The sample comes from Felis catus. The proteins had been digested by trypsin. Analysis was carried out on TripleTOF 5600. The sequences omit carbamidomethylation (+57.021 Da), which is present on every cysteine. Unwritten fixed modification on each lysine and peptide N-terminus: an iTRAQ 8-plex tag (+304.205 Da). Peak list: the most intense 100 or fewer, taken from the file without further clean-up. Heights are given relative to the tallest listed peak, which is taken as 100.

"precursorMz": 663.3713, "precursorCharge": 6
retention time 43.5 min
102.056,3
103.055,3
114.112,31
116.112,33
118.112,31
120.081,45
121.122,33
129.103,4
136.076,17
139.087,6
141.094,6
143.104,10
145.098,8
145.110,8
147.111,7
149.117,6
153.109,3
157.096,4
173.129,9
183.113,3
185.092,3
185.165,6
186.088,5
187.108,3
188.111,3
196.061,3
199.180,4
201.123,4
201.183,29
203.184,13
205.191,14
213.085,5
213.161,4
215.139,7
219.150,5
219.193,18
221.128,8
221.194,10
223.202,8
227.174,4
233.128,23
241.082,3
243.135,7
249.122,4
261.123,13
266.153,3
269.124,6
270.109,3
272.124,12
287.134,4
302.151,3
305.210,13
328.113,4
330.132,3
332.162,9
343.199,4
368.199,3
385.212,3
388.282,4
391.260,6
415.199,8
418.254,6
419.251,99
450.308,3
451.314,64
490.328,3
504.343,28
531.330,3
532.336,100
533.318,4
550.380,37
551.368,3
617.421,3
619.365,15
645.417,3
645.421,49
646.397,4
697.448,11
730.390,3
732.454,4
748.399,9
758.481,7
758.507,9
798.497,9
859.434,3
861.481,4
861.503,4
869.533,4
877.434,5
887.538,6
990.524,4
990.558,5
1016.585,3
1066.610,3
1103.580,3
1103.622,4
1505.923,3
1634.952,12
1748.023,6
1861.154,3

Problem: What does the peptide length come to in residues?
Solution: The peptide is 28 residues long.

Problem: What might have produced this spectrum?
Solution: NIILEEGKEILVGDVGQTVDDPYATFVK
Probability correct: 99%

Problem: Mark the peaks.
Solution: 114.112 is tag reporter | 116.112 is tag reporter | 118.112 is tag reporter | 121.122 is tag reporter | 129.103 is int VG-CO | 136.076 is imm. Y | 157.096 is int VG | 173.129 is int TV-CO | 183.113 is int TV-H2O | 185.092 is int DP-CO | 186.088 is int GQ | 199.180 is int II-CO | 201.123 is int TV | 213.085 is int DP | 221.128 is int TF-CO | 227.174 is int II | 233.128 is int PY-CO | 249.122 is int TF | 261.123 is int PY | 269.124 is int GQT-H2O | 272.124 is int VGD | 287.134 is int GQT | 305.210 is whole tag | 328.113 is int DDP | 391.260 is a1 | 419.251 is b1 | 451.314 is y1 | 490.328 is int GK | 504.343 is a2 | 532.336 is b2 | 550.380 is y2 | 617.421 is a3 | 619.365 is int EGK | 645.421 is b3 | 697.448 is y3 | 732.454 is int GKEI | 758.507 is b4 | 798.497 is y4 | 869.533 is y5 | 887.538 is b5 | 1016.585 is b6 | 1066.610 is b14 2+ | 1505.923 is b8 | 1634.952 is b9 | 1748.023 is b10

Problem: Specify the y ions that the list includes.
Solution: y1, y2, y3, y4 and y5.

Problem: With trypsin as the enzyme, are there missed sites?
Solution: Missed cleavage count: 1; located after K8.

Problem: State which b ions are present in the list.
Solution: b1, b2, b3, b4, b5, b6, b8, b9, b10 and b14.